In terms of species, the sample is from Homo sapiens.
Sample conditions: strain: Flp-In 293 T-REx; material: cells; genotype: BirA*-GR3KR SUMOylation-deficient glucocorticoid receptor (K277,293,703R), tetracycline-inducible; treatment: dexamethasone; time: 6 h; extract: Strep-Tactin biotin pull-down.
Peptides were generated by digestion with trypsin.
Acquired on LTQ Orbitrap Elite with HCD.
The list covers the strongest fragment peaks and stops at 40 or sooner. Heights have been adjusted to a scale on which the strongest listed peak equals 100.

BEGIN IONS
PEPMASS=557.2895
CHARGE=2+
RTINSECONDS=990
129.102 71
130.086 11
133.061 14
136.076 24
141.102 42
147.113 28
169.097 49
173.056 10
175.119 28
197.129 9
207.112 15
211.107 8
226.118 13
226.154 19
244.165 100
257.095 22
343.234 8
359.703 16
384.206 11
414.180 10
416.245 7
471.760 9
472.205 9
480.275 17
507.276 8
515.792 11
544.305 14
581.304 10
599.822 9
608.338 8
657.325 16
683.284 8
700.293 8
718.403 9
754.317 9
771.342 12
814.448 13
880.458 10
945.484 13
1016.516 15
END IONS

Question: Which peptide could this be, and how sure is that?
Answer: PAMNSQAAVPK (0.99)

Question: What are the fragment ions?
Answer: 147.113 [y(1) +K], 244.165 [y(2) +P], 343.234 [y(3) +V], 814.448 [y(8)], 945.484 [y(9) +M], 1016.516 [y(10) +A], 169.097 [b(2) +PA], 414.180 [b(4) +MN], 771.342 [b(8)], 129.102 [y(1)-H2O], 130.086 [y(1)-NH3], 226.154 [y(2)-H2O], 683.284 [b(7)-NH3], 754.317 [b(8)-NH3], 141.102 [a(2)], 197.129 [internal VP]

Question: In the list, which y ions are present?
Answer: y1, y2, y3, y8, y9 and y10.

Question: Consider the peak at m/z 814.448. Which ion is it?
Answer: The peak at m/z 814.448 is the ion y(8), which here means the last 8 residues (NSQAAVPK), charge 1+.

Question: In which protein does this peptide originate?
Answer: Probable JmjC domain-containing histone demethylation protein 2C (JMJD1C, Q15652), residues 287 to 297.

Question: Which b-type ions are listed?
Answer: b2, b4 and b8.